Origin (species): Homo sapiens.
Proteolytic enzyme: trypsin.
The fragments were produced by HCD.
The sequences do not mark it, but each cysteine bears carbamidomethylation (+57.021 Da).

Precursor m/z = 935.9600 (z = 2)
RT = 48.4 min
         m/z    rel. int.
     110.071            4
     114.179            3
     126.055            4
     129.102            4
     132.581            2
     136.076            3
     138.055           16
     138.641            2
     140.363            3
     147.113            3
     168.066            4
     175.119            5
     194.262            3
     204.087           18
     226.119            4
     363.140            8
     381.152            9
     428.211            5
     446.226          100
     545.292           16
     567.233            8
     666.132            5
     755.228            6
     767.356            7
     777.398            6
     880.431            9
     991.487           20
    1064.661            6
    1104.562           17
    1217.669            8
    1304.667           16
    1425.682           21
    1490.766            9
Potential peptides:
1. N(deam)QHWSLIMESVVPSDK (60%)
2. NQ(deam)HWSLIMESVVPSDK (35%)
The fragments leave the site open.
Protein: Fibroblast growth factor receptor 2 (FGFR2, P21802)
Taxon: Homo sapiens
Precursor neutral mass: 1869.905 Da
Identified fragments, taking the likeliest candidate: 147.113: y1, 446.226: y4, 545.292: y5, 991.487: y9, 1104.562: y10, 1217.669: y11, 1304.667: y12, 1490.766: y13, 381.152: b3, 567.233: b4, 767.356: b6, 880.431: b7, 1425.682: b12, 129.102: y1-H2O, 428.211: y4-H2O, 363.140: b3-H2O, 110.071: immonium H